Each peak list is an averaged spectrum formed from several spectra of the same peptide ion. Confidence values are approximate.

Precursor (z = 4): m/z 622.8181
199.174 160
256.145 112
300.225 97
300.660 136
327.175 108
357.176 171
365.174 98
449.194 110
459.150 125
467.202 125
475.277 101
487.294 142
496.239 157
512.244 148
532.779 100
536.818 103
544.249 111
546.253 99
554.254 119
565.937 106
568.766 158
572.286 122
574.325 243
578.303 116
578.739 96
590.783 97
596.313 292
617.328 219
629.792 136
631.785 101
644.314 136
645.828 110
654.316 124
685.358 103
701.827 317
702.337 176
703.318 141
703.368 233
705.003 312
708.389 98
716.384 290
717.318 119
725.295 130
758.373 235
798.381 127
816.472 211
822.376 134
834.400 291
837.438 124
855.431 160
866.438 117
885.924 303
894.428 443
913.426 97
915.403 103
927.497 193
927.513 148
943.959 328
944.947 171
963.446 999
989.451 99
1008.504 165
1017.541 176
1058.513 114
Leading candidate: VLYPEVGGGTLDSHHAFIVEYGK
Posterior probability: 0.99
Also possible: none found
PTMs: none; Molecular formula: C115H170N28O34; Monoisotopic mass: 2487.2434 Da; Intensity explained: 29%; Bonds covered: 11 of 22
Marked peaks:
199.174 160 ?
256.145 112 ?
300.225 97 ?
300.660 136 ?
327.175 108 ?
357.176 171 ?
365.174 98 ?
449.194 110 internal VEYG
459.150 125 ?
467.202 125 ?
475.277 101 ?
487.294 142 ?
496.239 157 y4
512.244 148 ?
532.779 100 ?
536.818 103 ?
544.249 111 ?
546.253 99 ?
554.254 119 ?
565.937 106 ?
568.766 158 ?
572.286 122 ?
574.325 243 ?
578.303 116 y5-NH3
578.739 96 ?
590.783 97 ?
596.313 292 ?
617.328 219 ?
629.792 136 ?
631.785 101 ?
644.314 136 y11^2+
645.828 110 ?
654.316 124 ?
685.358 103 ?
701.827 317 y12^2+
702.337 176 y12^2+ isotope
703.318 141 ?
703.368 233 ?
705.003 312 y20^3+
708.389 98 y6
716.384 290 ?
717.318 119 ?
725.295 130 ?
758.373 235 y13^2+
798.381 127 ?
816.472 211 ?
822.376 134 ?
834.400 291 ?
837.438 124 y15^2+
855.431 160 y7
866.438 117 ?
885.924 303 y17-NH3^2+
894.428 443 y17^2+
913.426 97 ?
915.403 103 ?
927.497 193 ?
927.513 148 ?
943.959 328 y18^2+
944.947 171 ?
963.446 999 ?
989.451 99 ?
1008.504 165 y19^2+
1017.541 176 ?
1058.513 114 ?

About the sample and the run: Organism of origin: Zea mays. Peptides were fragmented with CID.